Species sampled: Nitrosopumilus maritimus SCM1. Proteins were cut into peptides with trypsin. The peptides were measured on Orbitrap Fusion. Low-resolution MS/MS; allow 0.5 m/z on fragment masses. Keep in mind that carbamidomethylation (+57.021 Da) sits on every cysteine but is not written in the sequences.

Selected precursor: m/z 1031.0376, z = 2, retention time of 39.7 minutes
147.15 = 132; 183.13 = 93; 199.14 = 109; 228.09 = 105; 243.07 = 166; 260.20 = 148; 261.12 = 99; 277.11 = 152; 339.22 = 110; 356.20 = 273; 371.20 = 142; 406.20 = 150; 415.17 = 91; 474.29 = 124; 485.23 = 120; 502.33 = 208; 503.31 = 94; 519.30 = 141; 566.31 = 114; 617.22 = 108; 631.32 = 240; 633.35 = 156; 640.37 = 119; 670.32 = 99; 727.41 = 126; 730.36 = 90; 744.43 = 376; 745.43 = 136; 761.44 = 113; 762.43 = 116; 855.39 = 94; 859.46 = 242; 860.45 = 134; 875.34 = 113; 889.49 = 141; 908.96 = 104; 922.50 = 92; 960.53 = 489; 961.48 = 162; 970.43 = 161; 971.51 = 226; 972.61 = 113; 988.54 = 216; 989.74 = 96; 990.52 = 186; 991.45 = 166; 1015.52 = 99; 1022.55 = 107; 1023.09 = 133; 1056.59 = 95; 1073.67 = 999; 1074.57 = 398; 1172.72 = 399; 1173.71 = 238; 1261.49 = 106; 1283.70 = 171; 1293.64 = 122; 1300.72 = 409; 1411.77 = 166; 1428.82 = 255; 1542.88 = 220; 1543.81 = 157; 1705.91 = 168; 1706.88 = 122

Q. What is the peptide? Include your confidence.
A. INQYNQQVLTDLENQIK (99%)

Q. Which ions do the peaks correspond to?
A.
ion	m/z
y9	1073.67
y8	960.53
y11	1300.72
y10	1172.72
y9 M+1	1074.57
y6	744.43
b3	356.20
y12	1428.82
y7	859.46
y5	631.32
y10 M+1	1173.71
b8-NH3	971.51
y13	1542.88
b8	988.54
y4	502.33
y11-NH3	1283.70
y14	1705.91
y12-NH3	1411.77
y8 M+1	961.48
b8-H2O	970.43
y13 M+1	1543.81
b5	633.35
y2	260.20
y3-NH3	371.20
b4	519.30
b7	889.49
y6 M+1	745.43
y7 M+1	860.45
y1	147.15
y6-NH3	727.41
y14 M+1	1706.88
y4-NH3	485.23
b8-NH3 M+1	972.61
b6	761.44
b3-NH3	339.22
b2	228.09
y9-NH3	1056.59
y4 M+1	503.31

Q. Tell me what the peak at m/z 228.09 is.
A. The signal at m/z 228.09 corresponds to b2, namely the first 2 residues (IN), charge 1+.

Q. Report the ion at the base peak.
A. m/z 1073.67: y9, the last 9 residues (LTDLENQIK), charge 1+.